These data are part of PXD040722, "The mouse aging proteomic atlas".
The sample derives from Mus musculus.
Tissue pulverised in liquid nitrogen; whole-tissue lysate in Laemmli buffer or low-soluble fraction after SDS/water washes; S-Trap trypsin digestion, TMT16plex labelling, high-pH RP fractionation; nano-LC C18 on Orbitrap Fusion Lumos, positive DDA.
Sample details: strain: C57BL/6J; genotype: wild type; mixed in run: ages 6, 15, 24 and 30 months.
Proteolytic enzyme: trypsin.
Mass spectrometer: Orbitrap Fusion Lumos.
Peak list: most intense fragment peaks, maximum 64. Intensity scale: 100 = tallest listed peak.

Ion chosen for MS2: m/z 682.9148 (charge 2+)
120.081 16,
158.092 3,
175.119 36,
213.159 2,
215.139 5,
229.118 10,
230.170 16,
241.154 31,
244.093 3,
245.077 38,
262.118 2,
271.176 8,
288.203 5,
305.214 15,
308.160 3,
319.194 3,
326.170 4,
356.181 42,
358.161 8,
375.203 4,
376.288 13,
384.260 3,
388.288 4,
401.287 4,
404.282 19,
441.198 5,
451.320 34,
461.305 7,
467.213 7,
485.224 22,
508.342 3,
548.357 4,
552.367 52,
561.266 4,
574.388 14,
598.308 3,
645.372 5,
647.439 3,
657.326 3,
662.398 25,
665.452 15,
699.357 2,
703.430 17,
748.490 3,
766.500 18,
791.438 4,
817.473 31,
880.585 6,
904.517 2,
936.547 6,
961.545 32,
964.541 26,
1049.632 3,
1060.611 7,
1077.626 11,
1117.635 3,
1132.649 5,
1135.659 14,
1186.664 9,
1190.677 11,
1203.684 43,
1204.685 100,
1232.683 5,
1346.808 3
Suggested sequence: [+304.2071]-VGLENFLLR
Confidence: 0.99
Alternative assignments: nothing close
Mods: a TMTpro tag on the N-terminus
Molecular formula: C57[13C]7H106N14[15N]2O16
Calculated monoisotopic mass: 1363.8148 Da
Mass error: +0.2 ppm
Matched intensity: 36%
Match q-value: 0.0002
Precursor neutral mass: 1363.815 Da
Residues whose order the peaks leave open: none
What each peak is: y1 at 175.12; y8 at 961.55; b5 at 817.47; b6 at 964.54; y5 at 662.40; b1 at 404.28; b4 at 703.43; imm F at 120.08; tag ion at 305.21; b3 at 574.39; a1 at 376.29; b7 at 1077.63; y2-17 at 271.18; b2 at 461.31; a6 at 936.55; y5-17 at 645.37; y2 at 288.20; y4 at 548.36; y6 at 791.44; y3 at 401.29; int. NFL at 375.20; y1-17 at 158.09; y3-17 at 384.26; a7 at 1049.63; y7 at 904.52